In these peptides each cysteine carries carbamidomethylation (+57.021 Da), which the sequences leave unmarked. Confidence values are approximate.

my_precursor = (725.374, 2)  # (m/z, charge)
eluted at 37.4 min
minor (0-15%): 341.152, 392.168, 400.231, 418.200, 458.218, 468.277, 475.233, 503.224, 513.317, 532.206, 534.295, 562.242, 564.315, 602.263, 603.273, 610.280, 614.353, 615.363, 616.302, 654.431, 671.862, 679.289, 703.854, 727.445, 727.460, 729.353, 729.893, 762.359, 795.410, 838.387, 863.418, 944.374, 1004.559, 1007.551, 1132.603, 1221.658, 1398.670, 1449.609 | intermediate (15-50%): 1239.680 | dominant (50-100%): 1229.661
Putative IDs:
1. GYPGANYLTLGAPR (prob. 99%)
PTMs: none; Calculated monoisotopic mass: 1448.7412 Da; Explained intensity: 58%; Source protein: TonB-dependent receptor (CCNA_03023, A0A0H3CAJ6); Position in protein: 698-711; Protein's organism: Caulobacter vibrioides; Termini: one end was not made by the enzyme
Assignments: 400.231 -> y4; 503.224 -> internal-PGANY; 513.317 -> y5; 614.353 -> y6; 727.445 -> y7; 1004.559 -> y9; 1132.603 -> y11; 1229.661 -> y12

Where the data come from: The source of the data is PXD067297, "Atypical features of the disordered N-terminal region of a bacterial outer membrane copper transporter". The sample originates from Caulobacter vibrioides NA1000. Experimental condition: strain: NA1000; medium: PYE. Digestion protease: trypsin. Acquisition instrument: timsTOF Pro.